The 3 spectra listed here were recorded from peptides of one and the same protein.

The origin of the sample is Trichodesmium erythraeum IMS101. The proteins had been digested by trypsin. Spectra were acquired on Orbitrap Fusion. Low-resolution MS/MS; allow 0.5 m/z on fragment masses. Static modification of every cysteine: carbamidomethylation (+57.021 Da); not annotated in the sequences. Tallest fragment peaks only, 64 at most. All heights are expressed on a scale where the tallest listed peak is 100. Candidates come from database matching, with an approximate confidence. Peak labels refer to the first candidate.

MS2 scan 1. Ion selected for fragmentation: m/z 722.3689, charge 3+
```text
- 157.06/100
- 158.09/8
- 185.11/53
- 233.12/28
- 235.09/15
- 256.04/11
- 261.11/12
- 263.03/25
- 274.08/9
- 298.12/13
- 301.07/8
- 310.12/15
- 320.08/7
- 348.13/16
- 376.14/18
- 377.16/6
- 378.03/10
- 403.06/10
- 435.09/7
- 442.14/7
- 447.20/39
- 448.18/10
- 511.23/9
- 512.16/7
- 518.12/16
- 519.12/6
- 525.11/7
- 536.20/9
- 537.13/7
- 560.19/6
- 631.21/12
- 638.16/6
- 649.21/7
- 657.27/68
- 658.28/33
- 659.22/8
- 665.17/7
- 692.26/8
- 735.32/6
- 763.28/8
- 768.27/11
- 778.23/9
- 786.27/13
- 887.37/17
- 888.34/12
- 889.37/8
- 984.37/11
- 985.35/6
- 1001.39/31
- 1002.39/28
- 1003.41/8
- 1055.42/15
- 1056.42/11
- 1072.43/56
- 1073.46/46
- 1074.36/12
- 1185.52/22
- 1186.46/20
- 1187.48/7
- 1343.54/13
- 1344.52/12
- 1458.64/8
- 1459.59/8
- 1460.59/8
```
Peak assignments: 157.06 (a2); 185.11 (b2); 298.12 (b3); 310.12 (y2); 447.20 (y3); 448.18 (y3 iso1); 631.21 (b12-H2O 2+ or b12-NH3 2+); 657.27 (y5); 658.28 (y5 iso1); 768.27 (y6-H2O); 786.27 (y6); 887.37 (y7); 888.34 (y7 iso1); 984.37 (y8-NH3); 985.35 (y8-NH3 iso1); 1001.39 (y8); 1055.42 (y9-NH3); 1056.42 (y9-NH3 iso1); 1072.43 (y9); 1073.46 (y9 iso1); 1185.52 (y10); 1186.46 (y10 iso1); 1343.54 (y12); 1344.52 (y12 iso1); 1458.64 (y13); 1459.59 (y13 iso1)
Rank 1: AILFDFDGTIANTEPLHYK 0.99

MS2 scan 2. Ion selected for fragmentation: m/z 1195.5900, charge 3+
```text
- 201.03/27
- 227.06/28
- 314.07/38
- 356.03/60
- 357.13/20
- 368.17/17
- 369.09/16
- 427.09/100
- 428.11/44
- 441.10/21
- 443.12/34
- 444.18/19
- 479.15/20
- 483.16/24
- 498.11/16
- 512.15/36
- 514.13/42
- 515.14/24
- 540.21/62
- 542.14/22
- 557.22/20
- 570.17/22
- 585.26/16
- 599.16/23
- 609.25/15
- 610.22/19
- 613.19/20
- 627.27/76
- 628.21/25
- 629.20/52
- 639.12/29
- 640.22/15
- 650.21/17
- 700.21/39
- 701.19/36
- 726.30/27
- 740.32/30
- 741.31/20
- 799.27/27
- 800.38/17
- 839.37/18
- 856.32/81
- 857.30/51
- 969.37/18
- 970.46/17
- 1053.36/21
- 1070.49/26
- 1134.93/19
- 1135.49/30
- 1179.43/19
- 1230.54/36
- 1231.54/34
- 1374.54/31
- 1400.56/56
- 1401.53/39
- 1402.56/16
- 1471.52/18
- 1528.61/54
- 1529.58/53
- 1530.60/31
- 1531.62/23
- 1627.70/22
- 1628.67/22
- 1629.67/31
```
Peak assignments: 201.03 (b2); 314.07 (b6 2+); 427.09 (b4); 441.10 (y3); 542.14 (y4); 599.16 (a6); 609.25 (b6-H2O); 610.22 (b6-NH3); 627.27 (b6); 628.21 (b6 iso1); 629.20 (y5); 700.21 (y6); 740.32 (b7); 799.27 (y7); 800.38 (y7 iso1); 839.37 (b8); 856.32 (y8); 857.30 (y8 iso1); 969.37 (y9); 1053.36 (y10-NH3 or y31 3+); 1070.49 (y10); 1134.93 (y23 2+); 1230.54 (y11 or b11); 1400.56 (y13); 1401.53 (y13 iso1); 1471.52 (y14); 1528.61 (y15); 1529.58 (y15 iso1); 1627.70 (y16); 1628.67 (y16 iso1)
Rank 1: ISPEEAIVFEDSPSGIQSAVGAGICTIGVASTHER 0.99

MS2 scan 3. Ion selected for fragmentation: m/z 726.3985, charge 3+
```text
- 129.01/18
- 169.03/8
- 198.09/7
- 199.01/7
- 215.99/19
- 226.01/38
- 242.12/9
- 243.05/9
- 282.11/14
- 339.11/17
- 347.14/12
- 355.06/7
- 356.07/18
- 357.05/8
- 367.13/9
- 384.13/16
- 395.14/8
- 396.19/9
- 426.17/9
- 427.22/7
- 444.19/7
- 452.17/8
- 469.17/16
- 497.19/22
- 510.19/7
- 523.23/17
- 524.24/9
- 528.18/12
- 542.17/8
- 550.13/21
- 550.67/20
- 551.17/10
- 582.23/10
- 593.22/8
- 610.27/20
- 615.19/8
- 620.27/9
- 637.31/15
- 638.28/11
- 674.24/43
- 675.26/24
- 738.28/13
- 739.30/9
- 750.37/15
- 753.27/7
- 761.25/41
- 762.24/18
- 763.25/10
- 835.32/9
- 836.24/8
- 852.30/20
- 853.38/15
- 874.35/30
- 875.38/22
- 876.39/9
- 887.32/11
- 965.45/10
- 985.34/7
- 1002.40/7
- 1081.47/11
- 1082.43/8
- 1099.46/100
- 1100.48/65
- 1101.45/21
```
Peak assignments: 129.01 (y1-H2O); 198.09 (b2-H2O); 215.99 (b2); 347.14 (y3); 356.07 (a4); 384.13 (b4); 469.17 (a5); 497.19 (b5); 550.13 (y10 2+); 582.23 (a6); 593.22 (b6-NH3); 610.27 (b6); 674.24 (y6); 675.26 (y6 iso1); 738.28 (b7); 761.25 (y7); 762.24 (y7 iso1); 835.32 (b8-NH3); 852.30 (b8); 874.35 (y8); 965.45 (b9); 985.34 (y9-NH3); 1002.40 (y9); 1081.47 (y10-H2O); 1099.46 (y10); 1100.48 (y10 iso1)
Rank 1: TNPAIIQNLLPQLSPTEAEK 0.99

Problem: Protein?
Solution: HAD-superfamily hydrolase, subfamily IA, variant 3 (Tery_0409, Q119F1).

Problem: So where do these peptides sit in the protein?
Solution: AILFDFDGTIANTEPLHYK (4-22), TNPAIIQNLLPQLSPTEAEK (48-67), ISPEEAIVFEDSPSGIQSAVGAGICTIGVASTHER (155-189).

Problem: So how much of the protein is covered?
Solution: 74 of the 228 residues, or 32%.